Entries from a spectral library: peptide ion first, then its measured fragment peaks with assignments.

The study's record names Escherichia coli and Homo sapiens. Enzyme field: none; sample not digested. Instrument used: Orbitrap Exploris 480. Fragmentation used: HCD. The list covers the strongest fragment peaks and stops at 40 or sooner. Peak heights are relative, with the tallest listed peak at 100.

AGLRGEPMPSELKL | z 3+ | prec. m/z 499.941
110.071 | 12.1
115.087 | 27.6
120.081 | 18.5
129.102 | 78.3
132.102 | 8.8 <y1>
136.076 | 18.9
167.081 | 7.4 <internal PS-H2O>
185.092 | 11.5 <internal PS>
187.144 | 6.5 <y3²⁺>
242.186 | 13.4 <y2-H2O>
260.197 | 22.2 <y2>
296.124 | 14.2 <internal PSE-H2O>
305.669 | 10.0
311.669 | 9.5
314.135 | 36.0 <internal PSE>
327.190 | 6.6
341.188 | 62.0 <b7²⁺>
343.708 | 43.4 <y6²⁺>
359.703 | 7.5
360.199 | 7.9
368.709 | 46.7
373.281 | 11.2 <y3>
399.224 | 11.9
427.219 | 32.6 <internal PSEL>
513.275 | 7.9 <y9-H2O²⁺>
553.310 | 10.2
555.314 | 21.6 <internal PSELK>
573.324 | 9.6
584.315 | 81.6 <b6>
589.356 | 19.4 <y5>
599.343 | 6.6
600.344 | 7.6
610.332 | 17.5
622.331 | 34.5
668.398 | 10.3 <y6-H2O>
670.331 | 8.9
681.368 | 32.4 <b7>
686.409 | 100.0 <y6>
784.413 | 42.9 <a8>
812.408 | 53.3 <b8>
P(correct): 99%